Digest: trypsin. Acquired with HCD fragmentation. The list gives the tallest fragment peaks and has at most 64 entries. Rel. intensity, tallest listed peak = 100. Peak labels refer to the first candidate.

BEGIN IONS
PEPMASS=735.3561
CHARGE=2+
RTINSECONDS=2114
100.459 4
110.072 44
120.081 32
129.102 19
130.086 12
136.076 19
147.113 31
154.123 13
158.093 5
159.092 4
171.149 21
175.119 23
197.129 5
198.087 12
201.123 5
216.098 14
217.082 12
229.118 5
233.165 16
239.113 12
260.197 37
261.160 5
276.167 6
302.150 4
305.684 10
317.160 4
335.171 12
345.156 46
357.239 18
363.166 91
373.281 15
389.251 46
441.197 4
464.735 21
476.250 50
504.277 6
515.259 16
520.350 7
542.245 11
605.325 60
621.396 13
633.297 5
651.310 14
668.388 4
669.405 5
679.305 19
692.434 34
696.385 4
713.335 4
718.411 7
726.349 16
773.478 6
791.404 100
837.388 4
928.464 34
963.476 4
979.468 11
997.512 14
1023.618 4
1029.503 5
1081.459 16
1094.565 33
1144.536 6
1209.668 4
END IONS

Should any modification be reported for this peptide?
Yes, record cyclisation to pyroglutamate on the N-terminus.

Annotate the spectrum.
175.119 [y1]; 276.167 [y2]; 389.251 [y3]; 504.277 [y4]; 605.325 [y5]; 791.404 [y6]; 928.464 [y7]; 464.735 [y7^2+]; 1029.503 [y8]; 515.259 [y8^2+]; 1144.536 [y9]; 441.197 [b4]; 542.245 [b5]; 679.305 [b6]; 1081.459 [b9]; 158.093 [y1-NH3]; 197.129 [a2]; 651.310 [a6]; 726.349 [parent-H2O^2+]; 110.072 [immonium H]; 159.092 [immonium W]

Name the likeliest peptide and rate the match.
{"[-17.0265]-QLTDTHWTDITR": "99%"}